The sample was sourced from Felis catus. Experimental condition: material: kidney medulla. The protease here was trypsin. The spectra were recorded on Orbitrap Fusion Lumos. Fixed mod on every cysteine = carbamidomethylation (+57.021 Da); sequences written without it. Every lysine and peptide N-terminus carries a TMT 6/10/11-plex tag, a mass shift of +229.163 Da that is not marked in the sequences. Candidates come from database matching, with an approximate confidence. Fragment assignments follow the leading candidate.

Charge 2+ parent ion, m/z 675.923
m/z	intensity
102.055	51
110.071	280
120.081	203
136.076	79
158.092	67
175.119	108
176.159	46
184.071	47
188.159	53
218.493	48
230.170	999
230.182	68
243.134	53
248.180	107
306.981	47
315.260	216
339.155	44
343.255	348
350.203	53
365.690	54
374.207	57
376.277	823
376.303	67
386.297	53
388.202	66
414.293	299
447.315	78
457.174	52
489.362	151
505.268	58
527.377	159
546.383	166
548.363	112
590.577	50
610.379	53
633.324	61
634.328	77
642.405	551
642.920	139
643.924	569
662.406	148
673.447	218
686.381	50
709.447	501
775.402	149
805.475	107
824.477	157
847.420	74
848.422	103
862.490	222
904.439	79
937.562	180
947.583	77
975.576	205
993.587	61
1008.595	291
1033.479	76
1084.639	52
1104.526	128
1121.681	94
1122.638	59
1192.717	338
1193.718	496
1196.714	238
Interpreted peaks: 376.277 y1; 489.362 y2; 546.383 y3; 709.447 y4; 824.477 y5; 937.562 y6; 1008.595 y7; 343.255 b1; 414.293 b2; 527.377 b3; 642.405 b4; 805.475 b5; 862.490 b6; 975.576 b7; 315.260 a1; 386.297 a2; 947.583 a7; 136.076 Imm-Y; 230.170 tag ion
Potential peptides:
* LAIDYGIK (confidence 0.50)
* LALDYGIK (confidence 0.50)
The I/L forms fit the peaks equally well.
Neutral mass: 1349.831 Da